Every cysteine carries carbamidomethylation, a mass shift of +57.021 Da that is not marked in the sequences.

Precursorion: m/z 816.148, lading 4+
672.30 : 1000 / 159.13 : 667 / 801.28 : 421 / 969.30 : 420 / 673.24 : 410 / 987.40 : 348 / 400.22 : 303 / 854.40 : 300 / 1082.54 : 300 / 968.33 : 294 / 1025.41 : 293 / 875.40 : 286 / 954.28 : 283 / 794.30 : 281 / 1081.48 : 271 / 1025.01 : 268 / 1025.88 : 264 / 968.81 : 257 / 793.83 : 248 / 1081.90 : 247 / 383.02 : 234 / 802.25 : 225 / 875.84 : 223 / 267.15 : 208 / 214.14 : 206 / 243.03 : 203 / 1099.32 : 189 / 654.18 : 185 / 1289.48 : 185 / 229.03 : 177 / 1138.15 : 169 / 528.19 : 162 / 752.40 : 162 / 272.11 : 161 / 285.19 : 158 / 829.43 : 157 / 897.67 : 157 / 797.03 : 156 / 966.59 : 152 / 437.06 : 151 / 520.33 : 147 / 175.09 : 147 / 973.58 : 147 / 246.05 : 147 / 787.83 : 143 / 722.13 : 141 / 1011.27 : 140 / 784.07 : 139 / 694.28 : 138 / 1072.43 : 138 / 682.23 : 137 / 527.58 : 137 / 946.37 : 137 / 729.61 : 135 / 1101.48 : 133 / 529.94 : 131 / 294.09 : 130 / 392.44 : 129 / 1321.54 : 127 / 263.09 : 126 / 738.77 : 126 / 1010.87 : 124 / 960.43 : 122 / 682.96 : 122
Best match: AEVHWCAPSSPVHQYWLLLWEGSGAPQR 0.99
Monoisotopic mass: 3260.5614 Da
Bond coverage: 13 of 27
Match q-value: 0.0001
Residues the ladder does not order: A1-A7, P8-V12, H13-Q14, G22-S23, G24-A25, P26-Q27
Explained peaks: 175.09 is y1; 400.22 is y3; 528.19 is y5; 672.30 is y7; 801.28 is y8; 987.40 is y9; 854.40 is b7; 1321.54 is b12; 794.30 is b14++; 875.40 is b15++; 968.33 is b16++; 1025.41 is b17++; 1081.48 is b18++; 1138.15 is b19++; 1082.54 is y10-H2O; 829.43 is y14-H2O++; 1072.43 is b18-H2O++; 272.11 is a3; 159.13 is immonium W; 673.24 is y7 iso1; 802.25 is y8 iso1

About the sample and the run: Protein digestion was performed with trypsin. Fragment ions were generated by HCD. MS2 resolution: low (0.5 m/z tolerance).